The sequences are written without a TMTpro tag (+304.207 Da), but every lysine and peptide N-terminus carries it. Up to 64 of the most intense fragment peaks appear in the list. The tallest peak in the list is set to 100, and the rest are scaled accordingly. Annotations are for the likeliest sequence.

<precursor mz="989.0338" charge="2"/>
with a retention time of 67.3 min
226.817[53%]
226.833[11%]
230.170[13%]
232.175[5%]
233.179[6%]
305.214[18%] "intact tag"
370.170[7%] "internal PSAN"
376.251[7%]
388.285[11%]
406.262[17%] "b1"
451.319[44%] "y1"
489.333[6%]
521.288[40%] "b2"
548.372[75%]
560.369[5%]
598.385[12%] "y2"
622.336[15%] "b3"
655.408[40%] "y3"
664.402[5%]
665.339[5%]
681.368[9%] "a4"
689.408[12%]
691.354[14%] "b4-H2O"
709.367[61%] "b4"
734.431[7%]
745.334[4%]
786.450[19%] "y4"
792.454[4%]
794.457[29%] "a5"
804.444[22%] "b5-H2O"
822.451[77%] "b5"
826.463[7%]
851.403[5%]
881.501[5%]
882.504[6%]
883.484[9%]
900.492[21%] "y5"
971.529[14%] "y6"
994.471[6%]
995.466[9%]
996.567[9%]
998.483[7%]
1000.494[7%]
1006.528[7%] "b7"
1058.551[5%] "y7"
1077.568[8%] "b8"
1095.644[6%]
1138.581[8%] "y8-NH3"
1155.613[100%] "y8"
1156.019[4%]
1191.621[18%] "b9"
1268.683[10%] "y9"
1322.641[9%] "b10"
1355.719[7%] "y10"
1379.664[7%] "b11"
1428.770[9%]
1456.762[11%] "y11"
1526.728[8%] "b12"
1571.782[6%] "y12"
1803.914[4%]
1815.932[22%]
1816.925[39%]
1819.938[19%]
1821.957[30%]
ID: TDTSLPSANMGFK [99%]
Explained intensity: 60%
Cleavages seen: 12 of 12
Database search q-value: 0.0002
Protein match: Adventurous gliding motility protein U (B9G79_14345, A0A1Z3NB59)
Neutral mass: 1976.053 Da
Residues whose order the peaks leave open: none
Probably mixed in: ALAEHGIVFGEPK (2+), giving 489.333 (b2) | 548.372 (y2) | 560.369 (b3) | 734.431 (y4) | 881.501 (y5) | 1095.644 (b8) | 1428.770 (b11)

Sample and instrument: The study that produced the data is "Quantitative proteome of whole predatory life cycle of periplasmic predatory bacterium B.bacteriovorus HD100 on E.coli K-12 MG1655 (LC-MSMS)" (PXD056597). The sample was obtained from Bdellovibrio bacteriovorus HD100. Recorded for this sample: strain: HD100 and K-12 MG1655; material: cell pellet; genotype: wild type; medium: Ca/HEPES buffer. Protease: trypsin. Instrument = Orbitrap Fusion Lumos.